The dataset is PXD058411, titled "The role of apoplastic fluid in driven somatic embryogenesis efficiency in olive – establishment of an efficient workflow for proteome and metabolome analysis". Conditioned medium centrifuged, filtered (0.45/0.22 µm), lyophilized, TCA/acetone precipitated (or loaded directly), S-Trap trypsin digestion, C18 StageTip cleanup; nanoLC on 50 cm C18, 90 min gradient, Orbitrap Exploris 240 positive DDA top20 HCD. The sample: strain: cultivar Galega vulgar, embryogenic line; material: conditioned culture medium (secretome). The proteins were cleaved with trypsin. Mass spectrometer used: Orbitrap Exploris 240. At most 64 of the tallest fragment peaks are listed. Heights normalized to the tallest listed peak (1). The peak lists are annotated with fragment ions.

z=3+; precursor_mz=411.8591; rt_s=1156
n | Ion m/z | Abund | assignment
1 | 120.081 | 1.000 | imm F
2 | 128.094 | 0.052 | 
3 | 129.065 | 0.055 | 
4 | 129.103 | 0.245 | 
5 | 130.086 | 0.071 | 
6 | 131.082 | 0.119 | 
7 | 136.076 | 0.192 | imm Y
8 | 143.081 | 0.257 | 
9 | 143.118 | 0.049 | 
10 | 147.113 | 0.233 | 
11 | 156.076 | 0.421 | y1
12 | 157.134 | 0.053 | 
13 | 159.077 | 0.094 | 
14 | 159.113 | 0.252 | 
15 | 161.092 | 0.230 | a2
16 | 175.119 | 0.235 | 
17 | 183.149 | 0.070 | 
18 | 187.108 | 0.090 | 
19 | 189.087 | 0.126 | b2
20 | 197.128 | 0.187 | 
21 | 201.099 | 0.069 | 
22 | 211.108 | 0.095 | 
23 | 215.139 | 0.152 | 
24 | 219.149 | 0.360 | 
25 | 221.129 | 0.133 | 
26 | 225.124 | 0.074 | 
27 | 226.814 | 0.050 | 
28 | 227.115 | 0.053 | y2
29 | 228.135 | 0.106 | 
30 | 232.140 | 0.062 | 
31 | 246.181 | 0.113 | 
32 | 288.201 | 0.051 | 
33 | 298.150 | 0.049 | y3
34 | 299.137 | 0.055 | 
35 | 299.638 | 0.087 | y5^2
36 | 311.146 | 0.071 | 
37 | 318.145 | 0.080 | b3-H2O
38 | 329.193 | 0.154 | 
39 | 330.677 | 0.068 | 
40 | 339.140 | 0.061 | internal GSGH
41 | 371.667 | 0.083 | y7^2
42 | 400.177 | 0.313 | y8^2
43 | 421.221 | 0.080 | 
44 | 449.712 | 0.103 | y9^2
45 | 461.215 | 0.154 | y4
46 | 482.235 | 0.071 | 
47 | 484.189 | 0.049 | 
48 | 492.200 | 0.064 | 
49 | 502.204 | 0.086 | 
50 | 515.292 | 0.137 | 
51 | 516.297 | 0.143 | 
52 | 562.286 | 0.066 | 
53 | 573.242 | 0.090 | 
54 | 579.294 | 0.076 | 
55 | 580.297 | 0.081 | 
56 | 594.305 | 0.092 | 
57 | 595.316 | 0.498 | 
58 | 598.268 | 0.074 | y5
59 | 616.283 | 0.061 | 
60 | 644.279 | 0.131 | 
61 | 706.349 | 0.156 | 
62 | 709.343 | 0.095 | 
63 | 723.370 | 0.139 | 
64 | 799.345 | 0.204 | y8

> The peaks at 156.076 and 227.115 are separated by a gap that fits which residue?
The residue mass of alanine (A) is 71.037, which matches the gap of 71.039.

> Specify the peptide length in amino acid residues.
It contains 12 residues.

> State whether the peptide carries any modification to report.
Negative.

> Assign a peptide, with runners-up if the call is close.
STFVGSGHYAAH
ID confidence: 99%
Could also be: nothing close

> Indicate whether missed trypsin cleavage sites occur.
Missed cleavages: none.

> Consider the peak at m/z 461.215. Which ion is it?
m/z 461.215 is y4: the last 4 residues (YAAH), charge 1+.